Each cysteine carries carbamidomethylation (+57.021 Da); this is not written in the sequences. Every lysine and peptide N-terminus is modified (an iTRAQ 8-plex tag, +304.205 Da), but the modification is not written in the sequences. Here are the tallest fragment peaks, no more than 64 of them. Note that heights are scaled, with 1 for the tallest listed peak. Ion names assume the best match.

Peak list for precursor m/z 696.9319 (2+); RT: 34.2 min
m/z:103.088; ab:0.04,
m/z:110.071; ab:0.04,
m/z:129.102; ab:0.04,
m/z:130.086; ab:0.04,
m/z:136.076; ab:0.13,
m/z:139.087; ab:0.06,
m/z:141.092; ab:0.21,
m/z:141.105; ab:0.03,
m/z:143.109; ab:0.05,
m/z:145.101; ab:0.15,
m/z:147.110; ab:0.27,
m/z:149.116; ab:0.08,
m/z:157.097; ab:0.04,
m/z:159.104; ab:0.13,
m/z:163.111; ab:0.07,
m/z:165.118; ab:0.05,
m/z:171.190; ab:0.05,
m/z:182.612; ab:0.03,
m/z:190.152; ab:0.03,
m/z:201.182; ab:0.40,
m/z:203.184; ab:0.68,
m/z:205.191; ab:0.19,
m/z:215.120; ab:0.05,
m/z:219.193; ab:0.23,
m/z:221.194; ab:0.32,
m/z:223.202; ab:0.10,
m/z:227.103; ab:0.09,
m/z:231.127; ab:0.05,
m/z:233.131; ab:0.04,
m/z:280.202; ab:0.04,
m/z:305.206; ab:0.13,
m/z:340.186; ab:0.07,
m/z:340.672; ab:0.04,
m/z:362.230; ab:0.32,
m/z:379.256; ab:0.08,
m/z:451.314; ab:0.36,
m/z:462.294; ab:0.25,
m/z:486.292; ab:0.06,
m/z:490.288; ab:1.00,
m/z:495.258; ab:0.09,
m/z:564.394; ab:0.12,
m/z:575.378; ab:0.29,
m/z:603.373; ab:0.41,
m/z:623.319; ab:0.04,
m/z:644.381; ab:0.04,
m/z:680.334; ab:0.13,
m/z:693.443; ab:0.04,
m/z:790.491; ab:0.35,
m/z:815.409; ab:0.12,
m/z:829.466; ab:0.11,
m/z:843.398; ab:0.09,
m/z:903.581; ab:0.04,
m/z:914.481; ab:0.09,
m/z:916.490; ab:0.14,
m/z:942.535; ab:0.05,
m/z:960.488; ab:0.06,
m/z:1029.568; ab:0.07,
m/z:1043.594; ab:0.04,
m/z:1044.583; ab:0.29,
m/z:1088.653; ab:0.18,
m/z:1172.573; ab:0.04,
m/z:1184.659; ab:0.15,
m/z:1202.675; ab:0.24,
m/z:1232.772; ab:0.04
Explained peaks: 451.314: y1; 564.394: y2; 693.443: y3; 790.491: y4; 903.581: y5; 362.230: b1; 490.288: b2; 603.373: b3; 829.466: b5; 942.535: b6; 462.294: a2; 575.378: a3; 340.186: int IPE
Proposed sequence: GQIPEIK [almost certain]
Mods: only the fixed ones
Elemental formula: C49[13C]14H109N15[15N]2O17
Calculated mass: 1391.8598 Da
Precursor error: -7.6 ppm
Explained intensity: 37%
Cleavages seen: 6 of 6
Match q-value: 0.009
Taxon: Capra hircus
Stretches of unproven order: none

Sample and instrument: organism=Capra hircus. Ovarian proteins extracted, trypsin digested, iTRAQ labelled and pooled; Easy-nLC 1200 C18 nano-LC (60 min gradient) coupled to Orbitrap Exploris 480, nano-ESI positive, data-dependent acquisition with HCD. Conditions of this sample: strain: Anhui white goat; material: ovary; itraq mix: prepubertal and pubertal ovaries. The digestion used trypsin.